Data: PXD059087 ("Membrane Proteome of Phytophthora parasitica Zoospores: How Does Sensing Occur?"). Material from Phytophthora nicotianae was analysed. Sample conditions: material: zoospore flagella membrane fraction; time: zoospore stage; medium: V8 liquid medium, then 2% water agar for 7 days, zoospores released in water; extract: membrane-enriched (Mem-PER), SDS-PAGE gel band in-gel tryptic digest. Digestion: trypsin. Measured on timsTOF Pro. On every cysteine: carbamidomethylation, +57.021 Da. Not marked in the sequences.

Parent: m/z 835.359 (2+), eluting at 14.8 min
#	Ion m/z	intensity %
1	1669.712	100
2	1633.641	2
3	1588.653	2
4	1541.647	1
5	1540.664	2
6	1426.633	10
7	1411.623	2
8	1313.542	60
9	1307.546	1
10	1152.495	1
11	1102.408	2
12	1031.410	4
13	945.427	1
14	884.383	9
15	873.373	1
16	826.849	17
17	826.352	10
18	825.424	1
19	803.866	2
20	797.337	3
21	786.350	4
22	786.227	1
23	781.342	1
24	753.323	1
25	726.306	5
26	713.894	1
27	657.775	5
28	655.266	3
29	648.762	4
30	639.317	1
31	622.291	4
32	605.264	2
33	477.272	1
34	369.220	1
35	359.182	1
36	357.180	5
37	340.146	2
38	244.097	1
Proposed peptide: QDLPNAM(+15.99)SAAEM(+31.99)TDK (fairly confident)
Theoretical neutral mass: 1668.6971 Da; Cleavages seen: 9 of 14; Order taken from the database: P4-A6, E11-M12, T13-K15
Ion assignments: 244.097 b2, 340.146 b3-NH3, 357.180 b3, 622.291 b6-NH3, 639.317 b6, 648.762 y12-NH3++, 655.266 y5, 726.306 y6, 786.350 b7, 797.337 y7, 826.352 p-H2O++, 826.849 p-NH3++, 873.373 b8, 884.383 y8, 1031.410 y9, 1152.495 y11-CH4SO, 1307.546 b12, 1313.542 y12, 1426.633 y13, 1541.647 y14, 1669.712 p